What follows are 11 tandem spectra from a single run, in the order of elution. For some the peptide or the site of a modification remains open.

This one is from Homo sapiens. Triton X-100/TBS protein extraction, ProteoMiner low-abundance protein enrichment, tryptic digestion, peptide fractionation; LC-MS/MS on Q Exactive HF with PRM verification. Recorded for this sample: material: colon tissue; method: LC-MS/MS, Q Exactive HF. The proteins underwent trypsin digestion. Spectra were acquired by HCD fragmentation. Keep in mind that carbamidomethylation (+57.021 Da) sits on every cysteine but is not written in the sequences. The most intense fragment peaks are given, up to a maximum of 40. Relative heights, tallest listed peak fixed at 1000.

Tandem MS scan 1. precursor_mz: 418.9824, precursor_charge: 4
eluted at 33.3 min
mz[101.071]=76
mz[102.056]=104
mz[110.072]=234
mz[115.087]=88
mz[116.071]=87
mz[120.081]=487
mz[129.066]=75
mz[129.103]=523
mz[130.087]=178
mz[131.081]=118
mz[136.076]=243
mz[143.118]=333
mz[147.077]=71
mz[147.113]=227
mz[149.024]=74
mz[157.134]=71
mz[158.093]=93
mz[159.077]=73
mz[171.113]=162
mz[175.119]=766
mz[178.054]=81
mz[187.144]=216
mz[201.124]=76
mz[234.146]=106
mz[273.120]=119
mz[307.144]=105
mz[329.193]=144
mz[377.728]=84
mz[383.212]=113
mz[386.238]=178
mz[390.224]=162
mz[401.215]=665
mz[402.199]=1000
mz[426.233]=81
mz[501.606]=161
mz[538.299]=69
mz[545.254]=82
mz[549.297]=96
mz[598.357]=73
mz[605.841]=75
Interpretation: VASSTLLDDRRNAVR - 60%; alternatively other - 40%
Peak labels: [(143.118, "a2"), (158.093, "y1-NH3"), (171.113, "b2"), (175.119, "y1"), (377.728, "y6-NH3 2+"), (386.238, "y6 2+"), (501.606, "y13 3+"), (549.297, "y9-NH3 2+"), (605.841, "y10-NH3 2+")]

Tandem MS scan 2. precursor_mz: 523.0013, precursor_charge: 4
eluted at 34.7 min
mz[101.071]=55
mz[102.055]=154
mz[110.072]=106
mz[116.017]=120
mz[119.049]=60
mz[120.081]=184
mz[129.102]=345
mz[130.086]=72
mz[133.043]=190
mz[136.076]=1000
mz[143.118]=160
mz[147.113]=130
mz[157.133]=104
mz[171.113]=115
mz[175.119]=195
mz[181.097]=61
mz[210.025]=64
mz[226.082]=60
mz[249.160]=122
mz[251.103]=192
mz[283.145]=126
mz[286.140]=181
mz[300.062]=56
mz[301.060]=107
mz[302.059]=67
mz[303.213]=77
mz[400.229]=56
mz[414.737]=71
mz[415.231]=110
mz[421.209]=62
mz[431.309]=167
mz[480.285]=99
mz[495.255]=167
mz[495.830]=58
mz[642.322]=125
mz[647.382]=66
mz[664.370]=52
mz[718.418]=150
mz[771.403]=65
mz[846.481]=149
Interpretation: VADYCENNYIQATDKRK isolated at M+1 - 90%
Modified residues: only the fixed ones
Bond coverage: 9 of 16
Taxon: Homo sapiens
Peak labels: [(101.071, "imm Q"), (102.055, "imm E"), (129.102, "y1-H2O"), (130.086, "y1-NH3"), (133.043, "imm C(cam)"), (136.076, "imm Y"), (143.118, "a2"), (147.113, "y1"), (171.113, "b2"), (286.140, "b3"), (303.213, "y2"), (400.229, "internal DKR"), (414.737, "y7-H2O 2+"), (415.231, "y7-NH3 2+"), (431.309, "y3"), (480.285, "y8 2+"), (647.382, "y5"), (718.418, "y6"), (846.481, "y7")]

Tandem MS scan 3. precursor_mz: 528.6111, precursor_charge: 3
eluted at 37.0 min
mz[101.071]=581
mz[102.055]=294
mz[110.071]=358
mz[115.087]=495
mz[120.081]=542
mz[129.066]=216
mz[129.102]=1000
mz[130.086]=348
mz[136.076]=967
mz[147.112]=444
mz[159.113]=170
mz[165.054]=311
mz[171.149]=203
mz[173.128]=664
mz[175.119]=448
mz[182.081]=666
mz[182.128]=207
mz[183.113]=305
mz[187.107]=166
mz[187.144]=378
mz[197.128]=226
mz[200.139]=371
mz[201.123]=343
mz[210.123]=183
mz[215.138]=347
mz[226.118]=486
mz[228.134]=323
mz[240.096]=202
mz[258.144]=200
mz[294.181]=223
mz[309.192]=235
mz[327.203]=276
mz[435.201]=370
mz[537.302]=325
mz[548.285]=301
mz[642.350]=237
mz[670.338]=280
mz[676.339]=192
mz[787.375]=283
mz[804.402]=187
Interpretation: QVVVEPQQQLCQK - 99%
Modified residues: only the fixed ones
Bond coverage: 7 of 12
Taxon: Homo sapiens
Peak labels: [(101.071, "a1"), (102.055, "imm E"), (129.102, "y1-H2O"), (130.086, "y1-NH3"), (147.112, "y1"), (200.139, "a2"), (210.123, "b2-H2O"), (228.134, "b2"), (258.144, "y2-NH3"), (309.192, "b3-H2O"), (327.203, "b3"), (435.201, "y3"), (537.302, "b5-H2O"), (548.285, "y4"), (670.338, "y11-NH3 2+"), (676.339, "y5"), (787.375, "y6-NH3"), (804.402, "y6")]

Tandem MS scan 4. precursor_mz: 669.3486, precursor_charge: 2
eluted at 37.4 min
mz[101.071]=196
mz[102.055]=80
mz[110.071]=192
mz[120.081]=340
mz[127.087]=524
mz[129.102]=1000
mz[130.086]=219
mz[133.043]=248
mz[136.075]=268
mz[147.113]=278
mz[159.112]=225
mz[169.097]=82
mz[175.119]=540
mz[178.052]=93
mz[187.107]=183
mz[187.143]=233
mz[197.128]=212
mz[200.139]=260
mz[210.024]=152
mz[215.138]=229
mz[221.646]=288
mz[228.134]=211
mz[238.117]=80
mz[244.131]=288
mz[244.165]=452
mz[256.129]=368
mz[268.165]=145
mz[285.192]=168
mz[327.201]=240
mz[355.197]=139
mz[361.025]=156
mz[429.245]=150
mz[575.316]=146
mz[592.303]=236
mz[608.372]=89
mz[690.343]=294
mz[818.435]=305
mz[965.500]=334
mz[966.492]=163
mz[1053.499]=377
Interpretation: (carb)-LKSTCIYGGAPK - 90%
Modified residues: carbamylation on the N-terminus
Bond coverage: 5 of 11
Peak labels: [(129.102, "a1"), (130.086, "y1-NH3"), (133.043, "imm C(cam)"), (136.075, "imm Y"), (147.113, "y1"), (244.165, "y2"), (268.165, "b2-NH3"), (285.192, "b2"), (355.197, "b3-NH3"), (429.245, "y5"), (592.303, "y6"), (1053.499, "y10")]
Another precursor seems to contribute: VSSVFKDEATVR, charge 2, m/z 669.36; its peaks: y1 175.119, b2 187.107, y5 575.316, y6 690.343, y7 818.435, y8 965.500

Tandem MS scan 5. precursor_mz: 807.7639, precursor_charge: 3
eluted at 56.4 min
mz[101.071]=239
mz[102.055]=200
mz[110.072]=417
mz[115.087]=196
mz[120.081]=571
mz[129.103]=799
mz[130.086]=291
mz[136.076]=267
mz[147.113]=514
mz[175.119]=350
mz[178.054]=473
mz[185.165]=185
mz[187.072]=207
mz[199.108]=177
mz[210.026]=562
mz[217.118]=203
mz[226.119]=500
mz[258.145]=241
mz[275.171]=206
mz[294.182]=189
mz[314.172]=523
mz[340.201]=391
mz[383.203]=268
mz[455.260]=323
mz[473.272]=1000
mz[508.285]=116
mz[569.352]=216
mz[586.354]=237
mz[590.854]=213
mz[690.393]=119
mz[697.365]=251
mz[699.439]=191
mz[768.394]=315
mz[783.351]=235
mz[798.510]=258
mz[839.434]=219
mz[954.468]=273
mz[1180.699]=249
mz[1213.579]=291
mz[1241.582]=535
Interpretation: SQRDPLAADESAPQ(deam)RVLLPTQK - 98%
Modified residues: deamidation on Q14
Bond coverage: 11 of 21
Taxon: Homo sapiens
Peak labels: [(101.071, "imm Q"), (102.055, "imm E"), (129.103, "y1-H2O"), (130.086, "y1-NH3"), (147.113, "y1"), (187.072, "internal AD"), (199.108, "internal PT"), (258.145, "y2-NH3"), (275.171, "y2"), (383.203, "internal PQ(deam)R"), (455.260, "y4-H2O"), (473.272, "y4"), (586.354, "y5"), (590.854, "y10 2+"), (697.365, "b6"), (699.439, "y6"), (768.394, "b7"), (798.510, "y7"), (839.434, "b8"), (954.468, "b9"), (1180.699, "y10"), (1213.579, "a12"), (1241.582, "b12")]

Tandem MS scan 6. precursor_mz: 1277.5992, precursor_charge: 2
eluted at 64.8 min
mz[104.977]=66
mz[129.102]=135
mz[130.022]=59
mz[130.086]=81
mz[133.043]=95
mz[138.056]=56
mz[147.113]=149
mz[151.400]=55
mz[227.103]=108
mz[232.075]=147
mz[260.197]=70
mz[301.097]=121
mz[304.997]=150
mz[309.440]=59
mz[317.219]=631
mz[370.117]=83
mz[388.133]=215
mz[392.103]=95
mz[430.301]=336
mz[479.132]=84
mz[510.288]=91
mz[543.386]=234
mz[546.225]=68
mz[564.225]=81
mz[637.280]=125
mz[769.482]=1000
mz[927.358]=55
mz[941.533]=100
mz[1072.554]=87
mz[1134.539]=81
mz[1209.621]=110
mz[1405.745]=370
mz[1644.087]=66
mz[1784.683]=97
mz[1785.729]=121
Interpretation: ACCSLGGEQGQPVHMGDPELLGIK isolated at M+1 - 90%
Modified residues: only the fixed ones
Bond coverage: 13 of 23
Taxon: Homo sapiens
Peak labels: [(129.102, "y1-H2O"), (130.086, "y1-NH3"), (133.043, "imm C(cam)"), (147.113, "y1"), (227.103, "internal PE"), (232.075, "b2"), (260.197, "y2"), (317.219, "y3"), (392.103, "b3"), (430.301, "y4"), (479.132, "b4"), (510.288, "internal PELLG"), (543.386, "y5"), (769.482, "y7"), (941.533, "y9"), (1072.554, "y10"), (1209.621, "y11"), (1405.745, "y13"), (1784.683, "b17")]

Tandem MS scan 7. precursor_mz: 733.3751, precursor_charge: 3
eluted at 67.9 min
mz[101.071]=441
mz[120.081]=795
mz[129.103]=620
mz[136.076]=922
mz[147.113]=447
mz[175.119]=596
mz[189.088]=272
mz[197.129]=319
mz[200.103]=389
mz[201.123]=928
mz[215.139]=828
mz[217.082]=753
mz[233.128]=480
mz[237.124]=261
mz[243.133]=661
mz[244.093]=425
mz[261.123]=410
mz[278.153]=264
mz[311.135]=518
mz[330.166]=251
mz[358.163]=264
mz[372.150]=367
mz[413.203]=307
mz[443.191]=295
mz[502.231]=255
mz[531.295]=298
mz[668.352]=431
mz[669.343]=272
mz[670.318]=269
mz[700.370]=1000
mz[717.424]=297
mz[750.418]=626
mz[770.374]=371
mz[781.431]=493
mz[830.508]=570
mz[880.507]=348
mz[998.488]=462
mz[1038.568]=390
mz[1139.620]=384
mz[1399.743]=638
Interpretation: LEDQQ(deam)ALPYTSAVLHEVQR - 50%; alternatively LEDQ(deam)QALPYTSAVLHEVQR - 45%
Taxon: Homo sapiens
Peak labels for the first candidate: [(101.071, "imm Q"), (136.076, "imm Y"), (175.119, "y1"), (215.139, "a2"), (243.133, "b2"), (330.166, "a3"), (358.163, "b3"), (531.295, "y4"), (668.352, "y5"), (700.370, "y12 2+"), (781.431, "y6"), (880.507, "y7"), (1038.568, "y9"), (1139.620, "y10"), (1399.743, "y12")]

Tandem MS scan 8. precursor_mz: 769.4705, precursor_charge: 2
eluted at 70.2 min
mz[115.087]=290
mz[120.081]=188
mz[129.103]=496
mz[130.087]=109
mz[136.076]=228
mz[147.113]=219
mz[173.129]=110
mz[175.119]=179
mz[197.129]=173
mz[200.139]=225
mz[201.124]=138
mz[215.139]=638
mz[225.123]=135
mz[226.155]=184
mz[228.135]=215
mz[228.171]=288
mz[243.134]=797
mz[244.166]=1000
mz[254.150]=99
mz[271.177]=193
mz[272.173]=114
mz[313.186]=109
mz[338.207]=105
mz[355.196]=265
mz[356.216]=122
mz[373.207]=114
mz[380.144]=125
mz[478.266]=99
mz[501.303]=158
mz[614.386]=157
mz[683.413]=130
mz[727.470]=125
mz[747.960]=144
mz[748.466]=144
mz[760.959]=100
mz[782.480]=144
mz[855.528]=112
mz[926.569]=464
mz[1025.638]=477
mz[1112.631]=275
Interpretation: ELLR(cit)VAQILKEPK - 99%
Modified residues: citrullination on R4
Bond coverage: 11 of 12
Taxon: Homo sapiens
Peak labels: [(129.103, "y1-H2O"), (130.087, "y1-NH3"), (147.113, "y1"), (215.139, "a2"), (225.123, "b2-H2O"), (226.155, "y2-H2O"), (243.134, "b2"), (244.166, "y2"), (271.177, "internal LR(cit)"), (313.186, "internal AQI"), (338.207, "b3-H2O"), (355.196, "y3-H2O"), (356.216, "b3"), (373.207, "y3"), (501.303, "y4"), (614.386, "y5"), (683.413, "b6"), (727.470, "y6"), (760.959, "p-NH3 2+"), (855.528, "y7"), (926.569, "y8"), (1025.638, "y9")]

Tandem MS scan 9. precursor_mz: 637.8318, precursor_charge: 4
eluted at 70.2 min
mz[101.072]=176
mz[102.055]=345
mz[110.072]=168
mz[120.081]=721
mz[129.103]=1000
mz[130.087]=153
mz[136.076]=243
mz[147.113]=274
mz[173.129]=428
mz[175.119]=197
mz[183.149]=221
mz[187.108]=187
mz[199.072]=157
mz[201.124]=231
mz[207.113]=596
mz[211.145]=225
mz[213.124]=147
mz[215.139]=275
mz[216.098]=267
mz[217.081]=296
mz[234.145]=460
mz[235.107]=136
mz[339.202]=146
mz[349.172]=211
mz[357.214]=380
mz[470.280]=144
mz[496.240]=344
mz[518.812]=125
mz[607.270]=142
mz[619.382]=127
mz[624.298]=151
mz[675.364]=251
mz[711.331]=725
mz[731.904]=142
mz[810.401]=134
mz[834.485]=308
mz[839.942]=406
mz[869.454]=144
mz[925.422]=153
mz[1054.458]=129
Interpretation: KVEPPFKPLLQSEEDVSQFDSK isolated at M+1 - 90%
Modified residues: none
Bond coverage: 11 of 21
Taxon: Homo sapiens
Peak labels: [(101.072, "imm Q"), (102.055, "imm E"), (120.081, "imm F"), (129.103, "y1-H2O"), (130.087, "y1-NH3"), (147.113, "y1"), (187.108, "internal VS"), (199.072, "internal SE-H2O"), (211.145, "b2-NH3"), (216.098, "internal QS"), (217.081, "internal SE"), (234.145, "y2"), (339.202, "b3-H2O"), (349.172, "y3"), (357.214, "b3"), (470.280, "internal PPFK"), (496.240, "y4"), (518.812, "b9 2+"), (607.270, "y5-NH3"), (624.298, "y5"), (711.331, "y6"), (810.401, "y7"), (869.454, "b15 2+"), (925.422, "y8"), (1054.458, "y9")]

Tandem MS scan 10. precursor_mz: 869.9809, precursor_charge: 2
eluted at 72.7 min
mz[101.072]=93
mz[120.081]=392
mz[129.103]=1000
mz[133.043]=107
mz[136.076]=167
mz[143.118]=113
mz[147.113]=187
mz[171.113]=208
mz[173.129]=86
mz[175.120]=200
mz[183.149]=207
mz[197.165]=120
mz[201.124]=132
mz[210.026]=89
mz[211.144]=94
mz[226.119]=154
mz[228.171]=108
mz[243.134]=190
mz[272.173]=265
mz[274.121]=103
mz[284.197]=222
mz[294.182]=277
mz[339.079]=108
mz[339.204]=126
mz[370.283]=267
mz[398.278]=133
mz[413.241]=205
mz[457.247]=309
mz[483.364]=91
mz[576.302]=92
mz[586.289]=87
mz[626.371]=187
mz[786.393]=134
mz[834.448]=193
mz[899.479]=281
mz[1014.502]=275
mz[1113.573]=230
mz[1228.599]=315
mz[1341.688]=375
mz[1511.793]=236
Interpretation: KVGILDVDLCGPSIPR - 99%
Modified residues: only the fixed ones
Bond coverage: 10 of 15
Taxon: Homo sapiens
Peak labels: [(133.043, "imm C(cam)"), (175.120, "y1"), (211.144, "b2-NH3"), (228.171, "b2"), (272.173, "y2"), (284.197, "internal GIL"), (370.283, "a4"), (398.278, "b4"), (626.371, "y6"), (786.393, "y7"), (899.479, "y8"), (1014.502, "y9"), (1113.573, "y10"), (1228.599, "y11"), (1341.688, "y12"), (1511.793, "y14")]

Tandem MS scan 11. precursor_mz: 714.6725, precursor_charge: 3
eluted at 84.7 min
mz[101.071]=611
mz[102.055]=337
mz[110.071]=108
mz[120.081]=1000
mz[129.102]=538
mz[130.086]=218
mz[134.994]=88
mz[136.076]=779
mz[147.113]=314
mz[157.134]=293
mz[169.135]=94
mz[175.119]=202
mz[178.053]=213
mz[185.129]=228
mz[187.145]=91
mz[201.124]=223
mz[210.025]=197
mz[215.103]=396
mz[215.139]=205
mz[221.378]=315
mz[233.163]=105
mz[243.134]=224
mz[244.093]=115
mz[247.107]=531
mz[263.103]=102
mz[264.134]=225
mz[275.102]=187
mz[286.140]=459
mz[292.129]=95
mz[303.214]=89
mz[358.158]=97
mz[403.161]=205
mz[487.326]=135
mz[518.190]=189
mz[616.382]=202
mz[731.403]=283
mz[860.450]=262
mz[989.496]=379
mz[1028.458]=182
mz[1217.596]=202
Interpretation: QYQDFLEDLEEDEAIRK isolated at M+1 - 90%
Modified residues: none
Bond coverage: 9 of 16
Taxon: Homo sapiens
Peak labels: [(101.071, "a1"), (102.055, "imm E"), (120.081, "imm F"), (129.102, "y1-H2O"), (130.086, "y1-NH3"), (136.076, "imm Y"), (147.113, "y1"), (157.134, "internal AI-CO"), (185.129, "internal AI"), (215.139, "internal LE-CO"), (243.134, "internal LE"), (244.093, "internal QD"), (263.103, "internal DF"), (264.134, "a2"), (275.102, "b2-NH3"), (292.129, "b2"), (303.214, "y2"), (358.158, "internal LED"), (403.161, "b3-NH3"), (487.326, "y4"), (518.190, "b4-NH3"), (616.382, "y5"), (731.403, "y6"), (860.450, "y7"), (989.496, "y8"), (1217.596, "y10")]